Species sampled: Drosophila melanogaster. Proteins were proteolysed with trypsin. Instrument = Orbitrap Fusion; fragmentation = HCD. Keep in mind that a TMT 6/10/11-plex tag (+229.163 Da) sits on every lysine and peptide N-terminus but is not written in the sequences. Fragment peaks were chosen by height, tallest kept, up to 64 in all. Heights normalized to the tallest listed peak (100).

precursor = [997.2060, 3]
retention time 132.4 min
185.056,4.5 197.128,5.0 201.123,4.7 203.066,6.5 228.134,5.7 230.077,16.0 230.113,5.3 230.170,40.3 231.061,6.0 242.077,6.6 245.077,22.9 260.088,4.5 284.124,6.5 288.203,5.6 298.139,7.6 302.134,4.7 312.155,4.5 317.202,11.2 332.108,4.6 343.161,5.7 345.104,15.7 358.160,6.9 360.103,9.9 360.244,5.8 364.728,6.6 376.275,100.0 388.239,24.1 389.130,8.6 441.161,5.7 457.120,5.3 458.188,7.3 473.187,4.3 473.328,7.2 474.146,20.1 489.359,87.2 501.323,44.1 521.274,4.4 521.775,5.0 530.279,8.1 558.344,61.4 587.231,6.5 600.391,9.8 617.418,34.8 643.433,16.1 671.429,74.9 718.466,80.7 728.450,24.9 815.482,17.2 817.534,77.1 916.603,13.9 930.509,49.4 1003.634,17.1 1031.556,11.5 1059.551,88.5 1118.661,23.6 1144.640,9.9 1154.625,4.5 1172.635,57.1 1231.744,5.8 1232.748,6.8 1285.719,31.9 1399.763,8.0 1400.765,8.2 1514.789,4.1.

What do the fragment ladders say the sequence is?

Precursor m/z 997.2060 at 3+ works out to 2988.596 Da neutral mass.

The y-ion series, read from the C-terminus, with a start of 19.018 (water plus a proton):
y1 376.275: +357.257 = K(+229.16)
y2 489.359: +113.084 = L/I
y3 617.418: +128.059 = Q
y4 718.466: +101.048 = T
y5 817.534: +99.068 = V
y6 916.603: +99.069 = V
y7 1003.634: +87.031 = S
y8 1118.661: +115.027 = D
y9 1231.744: +113.083 = L/I
Final y -> MH+: 1757.86 = an unresolved gap

b ions, from the N-terminus, starting at a proton (1.007):
b1 317.202: +316.195 = S with the terminal +229.16
b2 388.239: +71.037 = A
b3 501.323: +113.084 = L/I
b4 558.344: +57.021 = G
b5 671.429: +113.085 = L/I
b6 728.450: +57.021 = G
b7 815.482: +87.032 = S
b8 930.509: +115.027 = D
b9 1059.551: +129.042 = E
b10 1172.635: +113.084 = L/I
b11 1285.719: +113.084 = L/I
b12 1399.763: +114.044 = N
b13 1514.789: +115.026 = D

The complement of y 1231.744 lies 244.08 from b 1514.789: a gap consistent with D + E, or M(+15.99) + P

From these steps alone: SALGLGSDELLND[244.08 Da]LDSVVTQLK. L stands for leucine or isoleucine, which have the same mass.

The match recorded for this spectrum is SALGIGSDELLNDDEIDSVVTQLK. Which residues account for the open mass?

244.08: DE, 244.070 by calculation
Whole peptide: calculated 2988.591 Da, measured 2988.596.

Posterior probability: 0.99
Assigned peaks: 376.275 is y1, 489.359 is y2, 617.418 is y3, 718.466 is y4, 817.534 is y5, 916.603 is y6, 1003.634 is y7, 1118.661 is y8, 1231.744 is y9, 317.202 is b1, 388.239 is b2, 501.323 is b3, 558.344 is b4, 671.429 is b5, 728.450 is b6, 815.482 is b7, 930.509 is b8, 1059.551 is b9, 1172.635 is b10, 1285.719 is b11, 1399.763 is b12, 1514.789 is b13, 600.391 is y3-NH3, 1154.625 is b10-H2O, 360.244 is a2, 473.328 is a3, 643.433 is a5, 1031.556 is a9, 1144.640 is a10, 185.056 is int SD-H2O, 201.123 is int VT, 203.066 is int SD, 228.134 is int LN, 230.077 is int ND, 230.113 is int TQ, 231.061 is int DD, 242.077 is int GSD-H2O, 245.077 is int DE, 260.088 is int GSD, 284.124 is int DSV-H2O, 302.134 is int DSV, 332.108 is int SDE, 343.161 is int LND, 345.104 is int NDD, 358.160 is int DEL, 360.103 is int DDE, 389.130 is int GSDE, 458.188 is int LNDD, 473.187 is int DDEI, 474.146 is int NDDE, 230.170 is cleaved tag, 1232.748 is y9 isotope, 1400.765 is b12 isotope